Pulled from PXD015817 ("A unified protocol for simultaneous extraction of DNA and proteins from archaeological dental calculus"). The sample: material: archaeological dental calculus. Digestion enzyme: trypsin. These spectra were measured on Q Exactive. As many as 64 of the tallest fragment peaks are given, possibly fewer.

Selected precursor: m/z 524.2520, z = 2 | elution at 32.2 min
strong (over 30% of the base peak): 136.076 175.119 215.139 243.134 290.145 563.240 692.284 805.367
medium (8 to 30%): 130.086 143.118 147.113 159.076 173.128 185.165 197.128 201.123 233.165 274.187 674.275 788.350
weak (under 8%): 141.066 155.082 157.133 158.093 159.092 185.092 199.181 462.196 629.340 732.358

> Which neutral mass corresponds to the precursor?
1046.489 Da. Working: subtract the proton mass 1.00728 from the m/z, then multiply by 2.

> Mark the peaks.
141.07 is internal TG-H2O | 158.09 is y1-NH3+ | 159.08 is internal TG | 175.12 is y1+ | 215.14 is a2+ | 243.13 is b2+ | 290.15 is y2+ | 462.20 is y4+ | 563.24 is y5+ | 674.28 is y6-H2O+ | 692.28 is y6+ | 805.37 is y7+

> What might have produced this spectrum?
ELLETGDN[+0.9840]R
Chance of being right: 0.99
Runners-up: none

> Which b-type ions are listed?
b2.

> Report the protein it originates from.
Proenkephalin-A (PENK, P01210), residues 159 to 167.

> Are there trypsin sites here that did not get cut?
None present.

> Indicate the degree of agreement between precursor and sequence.
Against the calculated m/z of 524.2513, the error is +1.4 ppm.